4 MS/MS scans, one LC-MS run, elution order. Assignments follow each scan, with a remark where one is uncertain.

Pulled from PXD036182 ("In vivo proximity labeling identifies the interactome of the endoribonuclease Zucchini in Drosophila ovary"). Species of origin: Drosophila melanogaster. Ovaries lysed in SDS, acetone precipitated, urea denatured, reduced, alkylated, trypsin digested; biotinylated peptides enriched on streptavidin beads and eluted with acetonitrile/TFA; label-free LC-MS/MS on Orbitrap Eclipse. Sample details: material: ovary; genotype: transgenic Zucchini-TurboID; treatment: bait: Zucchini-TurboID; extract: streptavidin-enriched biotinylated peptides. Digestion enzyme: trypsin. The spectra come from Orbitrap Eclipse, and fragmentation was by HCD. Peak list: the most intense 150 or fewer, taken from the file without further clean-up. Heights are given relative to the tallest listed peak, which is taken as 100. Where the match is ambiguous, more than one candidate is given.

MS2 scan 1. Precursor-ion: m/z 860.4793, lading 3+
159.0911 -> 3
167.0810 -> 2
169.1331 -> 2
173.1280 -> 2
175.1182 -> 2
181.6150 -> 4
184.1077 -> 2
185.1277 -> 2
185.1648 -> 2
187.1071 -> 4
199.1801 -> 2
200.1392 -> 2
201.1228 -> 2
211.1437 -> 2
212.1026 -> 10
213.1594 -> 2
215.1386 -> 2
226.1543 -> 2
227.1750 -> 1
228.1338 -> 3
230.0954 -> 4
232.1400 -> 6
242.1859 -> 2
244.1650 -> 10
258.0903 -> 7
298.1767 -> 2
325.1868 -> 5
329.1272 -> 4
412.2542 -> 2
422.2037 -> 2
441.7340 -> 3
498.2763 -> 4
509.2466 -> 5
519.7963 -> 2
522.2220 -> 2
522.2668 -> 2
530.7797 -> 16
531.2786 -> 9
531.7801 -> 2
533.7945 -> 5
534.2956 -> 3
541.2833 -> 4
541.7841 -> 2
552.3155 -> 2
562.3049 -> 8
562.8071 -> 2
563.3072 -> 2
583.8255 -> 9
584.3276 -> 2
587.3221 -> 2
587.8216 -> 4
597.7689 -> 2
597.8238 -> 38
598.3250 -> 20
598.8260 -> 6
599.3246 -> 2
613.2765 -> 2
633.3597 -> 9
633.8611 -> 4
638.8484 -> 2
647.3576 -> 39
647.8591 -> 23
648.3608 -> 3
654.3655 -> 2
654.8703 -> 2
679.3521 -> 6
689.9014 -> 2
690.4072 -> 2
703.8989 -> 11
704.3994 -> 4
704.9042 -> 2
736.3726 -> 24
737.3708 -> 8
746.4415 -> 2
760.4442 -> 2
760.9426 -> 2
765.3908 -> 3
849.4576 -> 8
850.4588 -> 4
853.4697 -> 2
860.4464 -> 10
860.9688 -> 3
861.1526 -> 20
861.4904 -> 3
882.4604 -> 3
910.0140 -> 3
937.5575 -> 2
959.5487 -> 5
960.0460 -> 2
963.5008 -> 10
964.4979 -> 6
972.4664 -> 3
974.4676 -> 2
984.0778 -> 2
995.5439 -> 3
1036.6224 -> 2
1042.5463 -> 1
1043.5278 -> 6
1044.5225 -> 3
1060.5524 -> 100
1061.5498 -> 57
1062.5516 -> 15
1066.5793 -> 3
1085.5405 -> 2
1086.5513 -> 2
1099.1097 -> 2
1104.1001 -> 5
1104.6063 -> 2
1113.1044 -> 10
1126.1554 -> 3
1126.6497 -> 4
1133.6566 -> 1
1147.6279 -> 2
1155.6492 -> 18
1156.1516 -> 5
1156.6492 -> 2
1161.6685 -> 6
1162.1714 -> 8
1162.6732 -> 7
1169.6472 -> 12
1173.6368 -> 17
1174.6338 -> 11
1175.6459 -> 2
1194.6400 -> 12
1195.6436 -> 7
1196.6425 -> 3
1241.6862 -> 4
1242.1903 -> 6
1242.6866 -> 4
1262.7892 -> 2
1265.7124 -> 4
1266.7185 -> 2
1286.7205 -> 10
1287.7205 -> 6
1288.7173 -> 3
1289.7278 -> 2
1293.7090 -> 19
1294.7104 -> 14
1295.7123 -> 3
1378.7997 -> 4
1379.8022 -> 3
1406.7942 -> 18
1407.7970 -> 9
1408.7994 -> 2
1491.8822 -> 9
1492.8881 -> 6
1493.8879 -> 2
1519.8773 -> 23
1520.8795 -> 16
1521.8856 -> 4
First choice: PC[Carbamidomethyl]AGNILRIAGAVILPNLGGIYNGR
Estimated probability: 99%
Backbone bonds with an ion: 19 of 24
Fragment annotation:
m/z 175.12: y1
m/z 184.11: internal PN-CO
m/z 185.13: internal IA
m/z 185.16: internal VI-CO
m/z 199.18: internal IL-CO
m/z 200.14: internal NI-CO
m/z 211.14: internal LP
m/z 212.10: internal PN
m/z 213.16: internal VI
m/z 227.18: internal IL
m/z 228.13: internal NI
m/z 230.10: a2
m/z 232.14: y2
m/z 258.09: b2
m/z 325.19: internal LPN
m/z 329.13: b3
m/z 441.73: b8 2+
m/z 498.28: b9 2+
m/z 509.25: y4
m/z 522.27: y10-NH3 2+
m/z 530.78: y10 2+
m/z 531.28: y10 2+ M+1
m/z 531.78: y10 2+ M+2
m/z 533.79: b10 2+
m/z 534.30: b10 2+ M+1
m/z 552.32: internal PNLGGI
m/z 562.30: b11 2+
m/z 562.81: b11 2+ M+1
m/z 563.31: b11 2+ M+2
m/z 587.32: y11 2+
m/z 597.82: b12 2+
m/z 598.33: b12 2+ M+1
m/z 598.83: b12 2+ M+2
m/z 599.32: b12 2+ M+3
m/z 613.28: b6
m/z 638.85: b13-NH3 2+
m/z 647.36: b13 2+
m/z 647.86: b13 2+ M+1
m/z 648.36: b13 2+ M+2
m/z 679.35: y6
m/z 703.90: b14 2+
m/z 704.40: b14 2+ M+1
m/z 704.90: b14 2+ M+2
m/z 736.37: y7
m/z 737.37: y7 M+1
m/z 760.44: b15 2+
m/z 760.94: b15 2+ M+1
m/z 849.46: y8
m/z 850.46: y8 M+1
m/z 882.46: b8
m/z 963.50: y9
m/z 964.50: y9 M+1
m/z 984.08: y19 2+
m/z 995.54: b9
m/z 1043.53: y10-NH3
m/z 1044.52: y10-NH3 M+1
m/z 1060.55: y10
m/z 1061.55: y10 M+1
m/z 1062.55: y10 M+2
m/z 1066.58: b10
m/z 1126.16: y22 2+
m/z 1126.65: y22 2+ M+1
m/z 1161.67: y23 2+
m/z 1162.17: y23 2+ M+1
m/z 1162.67: y23 2+ M+2
m/z 1173.64: y11
m/z 1174.63: y11 M+1
m/z 1175.65: y11 M+2
m/z 1194.64: b12
m/z 1195.64: b12 M+1
m/z 1196.64: b12 M+2
m/z 1241.69: y24 2+
m/z 1242.19: y24 2+ M+1
m/z 1242.69: y24 2+ M+2
m/z 1265.71: a13
m/z 1266.72: a13 M+1
m/z 1286.72: y12
m/z 1287.72: y12 M+1
m/z 1288.72: y12 M+2
m/z 1289.73: y12 M+3
m/z 1293.71: b13
m/z 1294.71: b13 M+1
m/z 1295.71: b13 M+2
m/z 1378.80: a14
m/z 1379.80: a14 M+1
m/z 1406.79: b14
m/z 1407.80: b14 M+1
m/z 1408.80: b14 M+2
m/z 1491.88: a15
m/z 1492.89: a15 M+1
m/z 1493.89: a15 M+2
m/z 1519.88: b15
m/z 1520.88: b15 M+1
m/z 1521.89: b15 M+2

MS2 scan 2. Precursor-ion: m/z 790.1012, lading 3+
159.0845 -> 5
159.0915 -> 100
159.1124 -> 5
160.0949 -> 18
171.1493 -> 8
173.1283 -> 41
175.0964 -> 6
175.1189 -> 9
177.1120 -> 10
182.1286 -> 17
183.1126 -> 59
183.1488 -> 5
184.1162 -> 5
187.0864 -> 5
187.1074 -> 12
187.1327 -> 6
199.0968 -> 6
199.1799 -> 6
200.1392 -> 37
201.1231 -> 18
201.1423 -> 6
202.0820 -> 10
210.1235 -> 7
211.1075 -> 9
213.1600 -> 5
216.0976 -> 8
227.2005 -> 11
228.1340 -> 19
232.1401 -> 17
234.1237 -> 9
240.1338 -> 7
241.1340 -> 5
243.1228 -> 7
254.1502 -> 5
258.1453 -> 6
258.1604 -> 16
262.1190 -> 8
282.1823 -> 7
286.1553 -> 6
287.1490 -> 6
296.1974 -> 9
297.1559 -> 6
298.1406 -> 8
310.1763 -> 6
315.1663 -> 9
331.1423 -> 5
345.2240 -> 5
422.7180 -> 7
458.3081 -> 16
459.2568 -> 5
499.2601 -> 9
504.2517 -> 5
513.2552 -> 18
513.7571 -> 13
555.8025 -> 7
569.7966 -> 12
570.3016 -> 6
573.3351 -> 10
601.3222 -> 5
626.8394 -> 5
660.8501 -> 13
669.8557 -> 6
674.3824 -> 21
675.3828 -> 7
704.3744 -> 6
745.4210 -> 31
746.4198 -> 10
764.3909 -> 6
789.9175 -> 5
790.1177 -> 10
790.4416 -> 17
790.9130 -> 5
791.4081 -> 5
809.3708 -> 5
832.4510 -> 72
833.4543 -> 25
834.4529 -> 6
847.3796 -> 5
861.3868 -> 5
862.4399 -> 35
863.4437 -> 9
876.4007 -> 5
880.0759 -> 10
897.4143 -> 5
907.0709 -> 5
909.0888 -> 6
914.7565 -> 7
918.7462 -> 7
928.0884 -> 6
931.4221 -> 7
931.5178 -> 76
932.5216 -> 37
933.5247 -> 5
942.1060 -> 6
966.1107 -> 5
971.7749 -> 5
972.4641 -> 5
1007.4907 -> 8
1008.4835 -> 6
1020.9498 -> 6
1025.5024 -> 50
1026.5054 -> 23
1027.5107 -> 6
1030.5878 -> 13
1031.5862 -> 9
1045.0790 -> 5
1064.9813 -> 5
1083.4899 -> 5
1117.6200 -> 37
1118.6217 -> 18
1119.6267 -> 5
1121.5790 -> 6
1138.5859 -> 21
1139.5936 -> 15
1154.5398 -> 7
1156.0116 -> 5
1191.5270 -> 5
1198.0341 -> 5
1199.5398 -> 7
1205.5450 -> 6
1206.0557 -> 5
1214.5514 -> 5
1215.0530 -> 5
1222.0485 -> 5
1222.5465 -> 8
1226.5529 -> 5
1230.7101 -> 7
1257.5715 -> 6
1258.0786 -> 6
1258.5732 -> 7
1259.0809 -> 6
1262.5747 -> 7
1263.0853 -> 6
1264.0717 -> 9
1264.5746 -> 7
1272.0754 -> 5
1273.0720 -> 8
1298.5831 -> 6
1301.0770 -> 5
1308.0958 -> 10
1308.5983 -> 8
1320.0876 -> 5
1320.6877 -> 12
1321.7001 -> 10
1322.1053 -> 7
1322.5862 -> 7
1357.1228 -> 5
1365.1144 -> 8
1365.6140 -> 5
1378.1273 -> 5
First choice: [Carbamidomethyl]-GFNKSLSAYLLSVVSATDLIGR
Estimated probability: 50%
Could also be: GFNK[Carbamidomethyl]SLSAYLLSVVSATDLIGR (10%)
Fragment annotation for the first candidate:
m/z 159.11: internal SV-CO
m/z 173.13: internal SL-CO
m/z 175.12: y1
m/z 183.11: internal SL-H2O
m/z 184.12: internal SL-H2O M+1
m/z 187.11: internal SV
m/z 201.12: internal SL
m/z 232.14: y2
m/z 234.12: a2
m/z 240.13: internal VSA-H2O
m/z 258.15: internal VSA
m/z 262.12: b2
m/z 345.22: y3
m/z 422.72: b8-H2O 2+
m/z 458.31: y4
m/z 504.25: b4
m/z 513.26: b9 2+
m/z 513.76: b9 2+ M+1
m/z 569.80: b10 2+
m/z 570.30: b10 2+ M+1
m/z 573.34: y5
m/z 660.85: b12-H2O 2+
m/z 669.86: b12 2+
m/z 674.38: y6
m/z 675.38: y6 M+1
m/z 704.37: b6
m/z 745.42: y7
m/z 746.42: y7 M+1
m/z 832.45: y8
m/z 833.45: y8 M+1
m/z 834.45: y8 M+2
m/z 862.44: b8
m/z 863.44: b8 M+1
m/z 931.52: y9
m/z 932.52: y9 M+1
m/z 933.52: y9 M+2
m/z 1007.49: b9-H2O
m/z 1025.50: b9
m/z 1026.51: b9 M+1
m/z 1027.51: b9 M+2
m/z 1030.59: y10
m/z 1031.59: y10 M+1
m/z 1045.08: y20-H2O 2+
m/z 1117.62: y11
m/z 1118.62: y11 M+1
m/z 1119.63: y11 M+2
m/z 1138.59: b10
m/z 1139.59: b10 M+1
m/z 1230.71: y12
m/z 1320.69: b12-H2O
m/z 1321.70: b12-H2O M+1

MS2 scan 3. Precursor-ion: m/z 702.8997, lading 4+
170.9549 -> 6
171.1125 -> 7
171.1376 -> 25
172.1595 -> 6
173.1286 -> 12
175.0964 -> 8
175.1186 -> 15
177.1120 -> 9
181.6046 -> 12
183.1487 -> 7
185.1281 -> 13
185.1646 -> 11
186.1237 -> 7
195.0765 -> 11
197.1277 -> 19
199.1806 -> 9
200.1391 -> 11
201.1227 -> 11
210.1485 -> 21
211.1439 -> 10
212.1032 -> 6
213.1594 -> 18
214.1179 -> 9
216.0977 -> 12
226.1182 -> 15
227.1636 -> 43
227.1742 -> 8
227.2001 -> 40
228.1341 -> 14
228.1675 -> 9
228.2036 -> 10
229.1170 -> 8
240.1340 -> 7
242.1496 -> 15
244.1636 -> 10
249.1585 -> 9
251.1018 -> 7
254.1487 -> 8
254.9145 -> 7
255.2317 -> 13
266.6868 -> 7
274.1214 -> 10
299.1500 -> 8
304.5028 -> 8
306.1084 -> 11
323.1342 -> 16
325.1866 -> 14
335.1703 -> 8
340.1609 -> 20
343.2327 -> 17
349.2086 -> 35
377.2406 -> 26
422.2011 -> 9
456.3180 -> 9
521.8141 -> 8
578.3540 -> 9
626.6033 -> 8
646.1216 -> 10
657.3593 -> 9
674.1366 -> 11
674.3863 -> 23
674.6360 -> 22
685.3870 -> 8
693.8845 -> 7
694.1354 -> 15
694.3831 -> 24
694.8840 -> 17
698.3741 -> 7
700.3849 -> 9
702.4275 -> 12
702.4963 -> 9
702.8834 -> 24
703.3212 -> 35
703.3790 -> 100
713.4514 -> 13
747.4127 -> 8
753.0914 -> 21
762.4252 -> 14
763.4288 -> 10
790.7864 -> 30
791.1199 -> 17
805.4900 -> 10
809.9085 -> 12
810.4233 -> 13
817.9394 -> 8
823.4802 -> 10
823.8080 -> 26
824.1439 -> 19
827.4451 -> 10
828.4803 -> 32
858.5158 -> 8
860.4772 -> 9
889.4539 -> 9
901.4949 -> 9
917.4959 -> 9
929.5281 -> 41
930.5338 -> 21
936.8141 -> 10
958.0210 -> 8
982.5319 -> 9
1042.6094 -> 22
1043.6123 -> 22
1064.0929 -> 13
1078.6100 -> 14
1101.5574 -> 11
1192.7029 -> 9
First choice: NPQVLAEIMRLTTNALLTDKELPVK at M+1
Estimated probability: 90%
Backbone bonds with an ion: 10 of 24
Fragment annotation:
m/z 195.08: b2-NH3
m/z 212.10: b2
m/z 323.13: b3-NH3
m/z 340.16: b3
m/z 343.23: y3
m/z 422.20: b4-NH3
m/z 456.32: y4
m/z 521.81: y9 2+
m/z 578.35: y10 2+
m/z 674.14: y24 4+
m/z 674.39: y24 4+ M+1
m/z 674.64: y24 4+ M+2
m/z 713.45: y6
m/z 817.94: b15-H2O 2+
m/z 823.48: y22 3+
m/z 823.81: y22 3+ M+1
m/z 824.14: y22 3+ M+2
m/z 828.48: y7
m/z 929.53: y8
m/z 930.53: y8 M+1
m/z 1042.61: y9
m/z 1043.61: y9 M+1

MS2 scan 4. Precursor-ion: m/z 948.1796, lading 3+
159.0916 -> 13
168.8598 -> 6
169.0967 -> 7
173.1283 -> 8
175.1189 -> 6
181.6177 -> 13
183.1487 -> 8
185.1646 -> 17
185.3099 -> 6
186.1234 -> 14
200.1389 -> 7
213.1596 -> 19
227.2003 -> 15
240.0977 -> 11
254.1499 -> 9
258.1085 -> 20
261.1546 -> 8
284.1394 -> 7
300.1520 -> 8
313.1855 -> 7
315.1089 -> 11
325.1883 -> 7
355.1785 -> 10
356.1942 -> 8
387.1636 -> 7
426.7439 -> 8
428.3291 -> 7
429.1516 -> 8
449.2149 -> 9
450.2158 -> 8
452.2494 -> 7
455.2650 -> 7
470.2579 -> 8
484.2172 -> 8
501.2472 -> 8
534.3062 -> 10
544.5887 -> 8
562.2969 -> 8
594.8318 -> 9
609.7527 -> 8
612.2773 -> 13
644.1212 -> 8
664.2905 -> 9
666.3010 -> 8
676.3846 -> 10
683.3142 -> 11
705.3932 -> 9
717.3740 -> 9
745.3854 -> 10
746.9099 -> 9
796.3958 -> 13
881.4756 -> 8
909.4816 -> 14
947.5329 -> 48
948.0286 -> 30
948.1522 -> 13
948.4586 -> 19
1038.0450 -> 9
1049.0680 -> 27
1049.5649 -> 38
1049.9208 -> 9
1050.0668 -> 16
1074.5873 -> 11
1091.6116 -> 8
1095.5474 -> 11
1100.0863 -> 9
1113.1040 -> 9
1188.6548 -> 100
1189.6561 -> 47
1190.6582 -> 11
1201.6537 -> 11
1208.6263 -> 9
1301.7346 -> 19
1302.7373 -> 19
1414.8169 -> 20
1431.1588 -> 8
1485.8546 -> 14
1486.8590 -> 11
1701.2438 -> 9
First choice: LVEQFGAPWAEQAIIPMILVMSRNK at M+1
Estimated probability: 90%
Backbone bonds with an ion: 10 of 24
Fragment annotation:
m/z 159.09: imm. W
m/z 185.16: a2
m/z 213.16: b2
m/z 261.15: y2
m/z 313.19: internal QAI
m/z 387.16: internal WAE
m/z 452.25: b4-H2O
m/z 455.27: internal IIPM
m/z 470.26: b4
m/z 484.22: internal PWAE
m/z 594.83: y10 2+
m/z 612.28: internal PWAEQ
m/z 683.31: internal PWAEQA
m/z 717.37: y6-NH3
m/z 745.39: b7
m/z 1049.07: y18 2+
m/z 1049.56: y18 2+ M+1
m/z 1050.07: y18 2+ M+2
m/z 1074.59: y9-NH3
m/z 1091.61: y9
m/z 1113.10: y20 2+
m/z 1188.65: y10
m/z 1189.66: y10 M+1
m/z 1190.66: y10 M+2
m/z 1301.73: y11
m/z 1302.74: y11 M+1
m/z 1414.82: y12
m/z 1485.85: y13
m/z 1486.86: y13 M+1